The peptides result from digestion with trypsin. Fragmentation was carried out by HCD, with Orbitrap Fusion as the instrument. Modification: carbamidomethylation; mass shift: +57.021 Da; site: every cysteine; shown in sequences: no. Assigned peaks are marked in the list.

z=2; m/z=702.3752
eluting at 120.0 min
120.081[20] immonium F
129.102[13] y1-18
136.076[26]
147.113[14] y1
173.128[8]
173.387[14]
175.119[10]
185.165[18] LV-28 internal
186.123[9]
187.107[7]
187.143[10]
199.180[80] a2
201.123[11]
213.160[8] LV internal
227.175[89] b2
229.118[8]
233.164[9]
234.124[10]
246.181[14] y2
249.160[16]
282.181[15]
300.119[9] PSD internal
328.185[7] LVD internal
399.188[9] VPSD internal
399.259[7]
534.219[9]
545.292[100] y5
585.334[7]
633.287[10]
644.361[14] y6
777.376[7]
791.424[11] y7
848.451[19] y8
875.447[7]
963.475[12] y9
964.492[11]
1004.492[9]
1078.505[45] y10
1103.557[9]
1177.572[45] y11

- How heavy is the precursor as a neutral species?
  It is 1402.736 Da, since (m/z − 1.00728) × 2 gives that value.

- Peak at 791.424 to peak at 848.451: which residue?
  The step is 57.027; glycine (G) has residue mass 57.021 and matches it.

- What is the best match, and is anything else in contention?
  ILVDDGFVPSDVK, probability 99%

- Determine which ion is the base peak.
  Peak m/z 545.292 -> y5: the last 5 residues (PSDVK), charge 1+.